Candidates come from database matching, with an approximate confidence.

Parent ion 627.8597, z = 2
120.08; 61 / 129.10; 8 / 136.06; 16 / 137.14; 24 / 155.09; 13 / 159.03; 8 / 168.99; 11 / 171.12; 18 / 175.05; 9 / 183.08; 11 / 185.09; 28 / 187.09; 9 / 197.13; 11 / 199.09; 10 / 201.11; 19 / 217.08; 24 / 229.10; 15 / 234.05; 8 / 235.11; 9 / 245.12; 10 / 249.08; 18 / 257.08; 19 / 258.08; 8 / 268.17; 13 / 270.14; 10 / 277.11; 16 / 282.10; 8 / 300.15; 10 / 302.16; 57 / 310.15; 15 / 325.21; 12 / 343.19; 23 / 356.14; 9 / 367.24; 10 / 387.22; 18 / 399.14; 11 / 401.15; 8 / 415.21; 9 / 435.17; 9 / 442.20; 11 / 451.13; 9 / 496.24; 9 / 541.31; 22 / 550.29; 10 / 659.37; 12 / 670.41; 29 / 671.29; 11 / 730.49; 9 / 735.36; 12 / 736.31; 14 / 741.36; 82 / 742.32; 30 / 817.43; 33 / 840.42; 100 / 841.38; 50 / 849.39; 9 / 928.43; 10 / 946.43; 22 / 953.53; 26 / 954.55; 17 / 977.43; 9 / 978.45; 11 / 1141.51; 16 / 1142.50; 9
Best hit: LGMIVAEVVSAR(+10.01)
ID confidence: secure, 99%
Also possible: none close
Modifications: a heavy SILAC label on R12
Elemental formula: C48[13C]6H97N11[15N]4O16S
Matched intensity: 48%
Protein: Telomere length regulation protein TEL2 homolog (TELO2, Q9Y4R8)
Protein's organism: Homo sapiens
Observed mass: 1253.705 Da
Peak assignments: 185.09 (y1 +R(+10.01)); 343.19 (y3 +SA); 442.20 (y4 +V); 541.31 (y5 +V); 670.41 (y6 +E); 741.36 (y7 +A); 840.42 (y8 +V); 953.53 (y9 +I); 1141.51 (y11 +GM); 171.12 (b2 +LG); 302.16 (b3 +M); 415.21 (b4 +I); 496.24 (b5-18); 387.22 (a4); 671.29 (y6 M+1); 742.32 (y7 M+1); 841.38 (y8 M+1); 954.55 (y9 M+1); 1142.50 (y11 M+1)

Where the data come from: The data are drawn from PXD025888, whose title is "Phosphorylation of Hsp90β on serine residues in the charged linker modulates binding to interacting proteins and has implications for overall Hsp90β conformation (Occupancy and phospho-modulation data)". The sample under study is from Homo sapiens. MS/MS acquired on Orbitrap Fusion. Fragment masses are of low resolution, good to about 0.5 m/z.